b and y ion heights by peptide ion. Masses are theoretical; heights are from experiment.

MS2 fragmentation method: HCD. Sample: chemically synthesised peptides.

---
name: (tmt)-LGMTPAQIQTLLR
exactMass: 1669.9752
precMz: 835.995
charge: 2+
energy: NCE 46
mz: [632.36, 175.12, 400.28, 531.32, 343.25, 928.51, 800.45, 1039.63, 401.29, 288.20, 502.33, 630.39, 743.48, 1328.74, 1041.60, 942.57, 729.42, 871.54, 1140.67]
intensity: [999, 989, 949, 799, 739, 400, 320, 190, 180, 150, 110, 70, 70, 70, 50, 40, 30, 30, 30]
ann: ["b4", "y1", "b2", "b3", "b1", "b7", "b6", "y9", "y3", "y2", "y4", "y5", "y6", "y12", "b8", "y8", "b5", "y7", "y10"]

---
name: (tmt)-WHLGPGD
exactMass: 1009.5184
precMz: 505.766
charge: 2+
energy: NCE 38
mz: [553.31, 288.12, 416.25, 345.14, 362.21, 723.41, 666.39, 191.07, 439.25, 458.22, 134.04, 410.74]
intensity: [999, 729, 549, 270, 200, 200, 170, 40, 30, 20, 10, 10]
ann: ["b2", "y3", "b1", "y4", "b4++", "b4", "b3", "y2", "b6++", "y5", "y1", "b5++"]

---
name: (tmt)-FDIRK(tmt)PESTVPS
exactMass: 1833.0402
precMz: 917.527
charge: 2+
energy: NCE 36
mz: [766.95, 816.48, 203.10, 671.90, 492.27, 1342.79, 672.91, 716.42, 761.45, 1631.95, 865.01, 1073.60, 1532.88, 377.24, 1457.82, 1344.80, 605.35, 1229.71, 302.17]
intensity: [999, 889, 619, 460, 430, 380, 340, 270, 130, 120, 80, 80, 80, 70, 70, 50, 40, 40, 30]
ann: ["b9++", "b10++", "y2", "y10++", "b2", "y10", "b7++", "b8++", "b4", "b10", "b11++", "y8", "b9", "b1", "y11", "b7", "b3", "y9", "y3"]

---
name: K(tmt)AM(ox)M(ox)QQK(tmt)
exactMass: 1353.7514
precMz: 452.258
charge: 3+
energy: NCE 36
mz: [429.30, 376.28, 504.33, 576.34, 632.39, 288.67, 779.43, 390.22, 723.37]
intensity: [999, 649, 529, 270, 220, 180, 30, 20, 20]
ann: ["b2", "y1", "y2", "b3", "y3", "b3++", "y4", "y4++", "b4"]

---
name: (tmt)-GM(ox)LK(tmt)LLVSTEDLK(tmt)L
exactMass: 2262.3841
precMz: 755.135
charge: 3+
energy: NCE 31
mz: [615.41, 565.87, 602.44, 1034.59, 717.47, 831.48, 509.33, 658.92, 947.56, 1133.66]
intensity: [999, 749, 749, 749, 500, 500, 250, 250, 250, 250]
ann: ["b7++", "b6++", "y3", "y7", "y4", "b11++", "b5++", "b8++", "y6", "y8"]

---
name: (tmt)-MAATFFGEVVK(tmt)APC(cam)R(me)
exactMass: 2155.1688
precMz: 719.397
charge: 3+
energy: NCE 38
mz: [189.13, 361.21, 751.40, 604.33, 432.25, 503.28, 536.83, 446.22, 874.51, 517.26, 855.99, 1084.53, 820.47, 898.47, 955.49, 703.39, 629.86, 973.58, 1258.71, 776.93, 601.35, 1072.65, 1282.67, 487.29, 827.45, 862.97, 437.76]
intensity: [999, 939, 889, 729, 659, 649, 599, 549, 539, 490, 410, 390, 370, 360, 360, 320, 270, 240, 190, 180, 170, 170, 160, 150, 150, 140, 130]
ann: ["y1", "b1", "b5", "b4", "b2", "b3", "y7++", "y3", "y5", "y4", "b12++", "b8", "b11++", "b6", "b7", "y10++", "y9++", "y6", "y9", "y11++", "y8++", "y7", "b10", "y6++", "y12++", "y13++", "y5++"]

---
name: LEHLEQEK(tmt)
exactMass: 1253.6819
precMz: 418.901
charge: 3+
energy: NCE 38
mz: [376.28, 380.19, 505.32, 493.28, 622.32, 633.38, 243.13, 762.42, 311.66, 875.50, 750.38]
intensity: [999, 789, 430, 100, 100, 50, 40, 40, 30, 30, 10]
ann: ["y1", "b3", "y2", "b4", "b5", "y3", "b2", "y4", "b5++", "y5", "b6"]

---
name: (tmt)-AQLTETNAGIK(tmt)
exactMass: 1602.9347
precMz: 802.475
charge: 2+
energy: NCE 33
mz: [376.28, 429.27, 1062.60, 301.21, 542.35, 832.51, 617.42, 1228.67, 772.44, 1115.59, 1175.68, 546.38, 643.40, 1058.57, 961.55, 987.53, 1303.74, 731.46, 873.49, 489.36]
intensity: [999, 609, 470, 450, 400, 380, 360, 340, 320, 310, 310, 260, 250, 200, 130, 130, 120, 100, 100, 80]
ann: ["y1", "b2", "y8", "b1", "b3", "y6", "y4", "b10", "b5", "b9", "y9", "y3", "b4", "b8", "y7", "b7", "y10", "y5", "b6", "y2"]

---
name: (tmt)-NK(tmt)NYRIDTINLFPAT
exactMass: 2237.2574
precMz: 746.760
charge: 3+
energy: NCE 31
mz: [902.53, 976.06, 288.16, 845.99, 681.90, 435.22, 788.96, 191.10, 732.42, 120.07, 567.84, 1060.11]
intensity: [999, 959, 949, 919, 160, 80, 60, 50, 40, 20, 10, 10]
ann: ["b11++", "b12++", "y3", "b10++", "b7++", "y4", "b9++", "y2", "b8++", "y1", "b5++", "b14++"]